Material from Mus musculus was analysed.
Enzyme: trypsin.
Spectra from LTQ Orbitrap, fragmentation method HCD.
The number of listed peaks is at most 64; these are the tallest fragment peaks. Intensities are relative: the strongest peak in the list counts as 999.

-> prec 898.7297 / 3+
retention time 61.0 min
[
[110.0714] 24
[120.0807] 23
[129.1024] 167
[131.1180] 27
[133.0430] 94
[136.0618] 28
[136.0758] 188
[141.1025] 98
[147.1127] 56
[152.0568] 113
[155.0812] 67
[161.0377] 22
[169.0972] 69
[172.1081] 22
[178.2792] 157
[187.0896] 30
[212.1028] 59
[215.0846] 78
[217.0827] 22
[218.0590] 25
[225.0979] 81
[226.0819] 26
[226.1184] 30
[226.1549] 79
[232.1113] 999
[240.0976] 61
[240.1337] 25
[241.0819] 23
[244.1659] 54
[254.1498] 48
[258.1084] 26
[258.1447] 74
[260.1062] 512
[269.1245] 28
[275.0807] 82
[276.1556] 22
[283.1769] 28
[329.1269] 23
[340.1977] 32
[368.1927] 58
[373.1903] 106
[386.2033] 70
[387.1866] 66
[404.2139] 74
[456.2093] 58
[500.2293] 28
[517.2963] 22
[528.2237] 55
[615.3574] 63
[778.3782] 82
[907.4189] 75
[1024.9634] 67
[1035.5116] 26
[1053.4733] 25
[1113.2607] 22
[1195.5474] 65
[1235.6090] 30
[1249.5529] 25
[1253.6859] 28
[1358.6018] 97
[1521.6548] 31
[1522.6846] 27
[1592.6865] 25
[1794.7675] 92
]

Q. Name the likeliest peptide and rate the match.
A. {"C(+57.02)VIC(+57.02)GGPGVSDAYYC(+57.02)KEC(+57.02)TIQEK": "99%"}

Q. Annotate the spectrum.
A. 129.10: y1-H2O+, 133.04: a1+, 136.08: imm Y, 147.11: y1+, 155.08: internal GP, 212.10: internal GGP, 218.06: internal C(+57.02)G, 232.11: a2+, 240.10: internal QE-H2O, 254.15: internal PGV, 258.11: internal QE, 258.14: y2-H2O+, 260.11: b2+, 269.12: internal GGPG, 275.08: internal C(+57.02)GG, 276.16: y2+, 373.19: b3+, 386.20: y3-H2O+, 387.19: y3-NH3+, 404.21: y3+, 456.21: internal PGVSD, 517.30: y4+, 778.38: y6+, 907.42: y7+, 1035.51: y8+, 1195.55: y9+, 1358.60: y10+, 1794.77: y14+

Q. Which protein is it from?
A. PHD finger-like domain-containing protein 5A (Phf5a, P83870), residues 58 to 80.